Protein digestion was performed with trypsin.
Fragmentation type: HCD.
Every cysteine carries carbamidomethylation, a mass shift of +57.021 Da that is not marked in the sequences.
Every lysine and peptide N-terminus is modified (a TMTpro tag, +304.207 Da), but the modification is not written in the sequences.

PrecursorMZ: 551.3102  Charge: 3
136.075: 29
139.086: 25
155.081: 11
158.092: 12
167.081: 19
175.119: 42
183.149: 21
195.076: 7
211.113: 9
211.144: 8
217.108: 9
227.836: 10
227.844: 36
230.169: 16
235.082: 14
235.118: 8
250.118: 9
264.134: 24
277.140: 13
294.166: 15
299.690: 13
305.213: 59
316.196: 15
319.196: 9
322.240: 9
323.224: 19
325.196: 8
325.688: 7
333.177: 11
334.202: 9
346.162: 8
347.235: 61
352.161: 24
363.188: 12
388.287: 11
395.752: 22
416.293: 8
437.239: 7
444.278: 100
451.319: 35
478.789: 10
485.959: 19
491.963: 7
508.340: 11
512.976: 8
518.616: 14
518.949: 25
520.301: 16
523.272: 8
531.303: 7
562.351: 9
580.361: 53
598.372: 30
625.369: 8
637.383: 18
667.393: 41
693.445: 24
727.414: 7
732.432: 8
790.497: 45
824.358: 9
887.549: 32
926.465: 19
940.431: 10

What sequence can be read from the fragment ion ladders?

The precursor is at m/z 551.3102, its charge is 3+, and its neutral mass is 1650.909 Da.

y ions in order from the C-terminus, measured from water plus a proton (19.018):
y1 451.319: +432.301 = K(+304.21)
y2 580.361: +129.042 = E
y3 693.445: +113.084 = L/I
y4 790.497: +97.052 = P
y5 887.549: +97.052 = P
End of the y ladder to MH+: 764.37 = a gap, left open

Combined: <gap 764.37>PPLEK. These steps give only the mass of each gap. Mass does not tell L from I, so L stands for either.

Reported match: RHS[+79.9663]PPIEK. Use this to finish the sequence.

[+304.2071]-RHS[+79.9663] accounts for the 764.37 gap (calc. 764.366).
Whole peptide: calculated 1650.910 Da, measured 1650.909.

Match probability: 99%
Ions assigned: y1 at 451.319, y2 at 580.361, y3 at 693.445, y4 at 790.497, y4(2+) at 395.752, y5 at 887.549, y5(2+) at 444.278, b2 at 598.372, b2(2+) at 299.690, y2-H2O at 562.351, y6-H3PO4(2+) at 478.789, b3-H3PO4 at 667.393, b3-H3PO4(2+) at 334.202, internal-PPIE at 437.239, cleaved tag at 305.213